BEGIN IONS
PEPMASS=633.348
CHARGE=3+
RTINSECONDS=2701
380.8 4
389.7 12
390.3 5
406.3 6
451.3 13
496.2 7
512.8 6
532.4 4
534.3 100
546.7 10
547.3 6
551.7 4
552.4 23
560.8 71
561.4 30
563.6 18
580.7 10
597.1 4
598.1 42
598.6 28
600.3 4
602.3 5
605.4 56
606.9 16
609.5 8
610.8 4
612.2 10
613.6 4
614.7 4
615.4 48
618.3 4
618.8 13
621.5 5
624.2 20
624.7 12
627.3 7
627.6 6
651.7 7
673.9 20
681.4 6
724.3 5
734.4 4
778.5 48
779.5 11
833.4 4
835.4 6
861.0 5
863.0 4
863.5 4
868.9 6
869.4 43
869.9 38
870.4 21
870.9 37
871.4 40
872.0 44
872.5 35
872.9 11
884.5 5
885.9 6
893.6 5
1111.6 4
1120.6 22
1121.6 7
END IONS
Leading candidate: (tmtpro)-RGTGPMSEPETK(tmtpro)
Match confidence: confident
Molecular formula: C68[13C]14H138N18[15N]4O26S
Explained intensity: 25%
Bonds covered: 6 of 11
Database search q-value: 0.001
Source protein: Zinc carboxypeptidase (KY5_1872c, A0A291Q522)
Position in protein: 290-301
Organism: Streptomyces formicae
Termini: one end was not made by the enzyme
Order taken from the database: R1-G4, M6-E8
Peak labels:
y4++	389.7
y1+	451.3
y2+	552.4
b8++	560.8
y7++	563.6
b3-NH3+	602.3
b9++	609.5
y8++	612.2
b10++	673.9
y3+	681.4
y4+	778.5
y4+ isotope	779.5
b8+	1120.6
b8+ isotope	1121.6

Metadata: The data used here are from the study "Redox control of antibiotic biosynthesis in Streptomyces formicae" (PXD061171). Taxon: Streptomyces formicae. Recorded for this sample: material: whole-cell biomass; medium: SFM agar; time: 5 days growth. Proteins were proteolysed with trypsin. Note that the data were acquired on Orbitrap Eclipse with CID fragmentation. Fragment m/z values are accurate only to about 0.5.